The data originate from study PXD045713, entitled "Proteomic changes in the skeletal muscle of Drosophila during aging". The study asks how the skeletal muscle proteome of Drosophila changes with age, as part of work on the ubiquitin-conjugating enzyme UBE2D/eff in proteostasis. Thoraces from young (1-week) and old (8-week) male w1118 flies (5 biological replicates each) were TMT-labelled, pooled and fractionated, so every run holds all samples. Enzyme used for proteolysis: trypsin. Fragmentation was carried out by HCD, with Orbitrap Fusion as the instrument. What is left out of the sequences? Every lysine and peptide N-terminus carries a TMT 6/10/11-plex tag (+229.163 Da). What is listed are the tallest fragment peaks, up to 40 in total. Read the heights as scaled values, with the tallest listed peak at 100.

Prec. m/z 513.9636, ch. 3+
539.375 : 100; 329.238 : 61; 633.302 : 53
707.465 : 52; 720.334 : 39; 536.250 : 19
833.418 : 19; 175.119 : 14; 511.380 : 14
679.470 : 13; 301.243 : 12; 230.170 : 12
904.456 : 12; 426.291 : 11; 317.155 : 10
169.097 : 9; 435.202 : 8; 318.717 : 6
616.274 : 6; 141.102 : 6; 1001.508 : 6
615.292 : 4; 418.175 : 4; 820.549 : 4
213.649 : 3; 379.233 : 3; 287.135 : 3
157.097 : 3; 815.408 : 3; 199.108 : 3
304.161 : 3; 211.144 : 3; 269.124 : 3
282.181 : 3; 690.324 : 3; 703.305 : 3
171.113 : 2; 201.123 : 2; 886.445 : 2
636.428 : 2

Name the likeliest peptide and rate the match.
VPLPALSPTMER
Certainty: confident

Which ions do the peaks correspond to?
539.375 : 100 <b3>; 329.238 : 61 <b1>; 633.302 : 53 <y5>
707.465 : 52 <b5>; 720.334 : 39 <y6>; 536.250 : 19 <y4>
833.418 : 19 <y7>; 175.119 : 14 <y1>; 511.380 : 14 <a3>
679.470 : 13 <a5>; 301.243 : 12 <a1>; 230.170 : 12 <tag ion>
904.456 : 12 <y8>; 426.291 : 11 <b2>; 317.155 : 10 <y5++>
169.097 : 9 <int. PA>; 435.202 : 8 <y3>; 318.717 : 6 <?>
616.274 : 6 <y5-NH3>; 141.102 : 6 <int. PA-CO>; 1001.508 : 6 <y9>
615.292 : 4 <y5-H2O>; 418.175 : 4 <y3-NH3>; 820.549 : 4 <b6>
213.649 : 3 <?>; 379.233 : 3 <int. PLPA>; 287.135 : 3 <y2-NH3>
157.097 : 3 <?>; 815.408 : 3 <y7-H2O>; 199.108 : 3 <int. PT>
304.161 : 3 <y2>; 211.144 : 3 <int. PL>; 269.124 : 3 <?>
282.181 : 3 <int. LPA>; 690.324 : 3 <?>; 703.305 : 3 <y6-NH3>
171.113 : 2 <int. PT-CO>; 201.123 : 2 <int. LS>; 886.445 : 2 <y8-H2O>
636.428 : 2 <b4>

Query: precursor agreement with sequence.
Computed m/z 513.9637, giving -0.2 ppm error.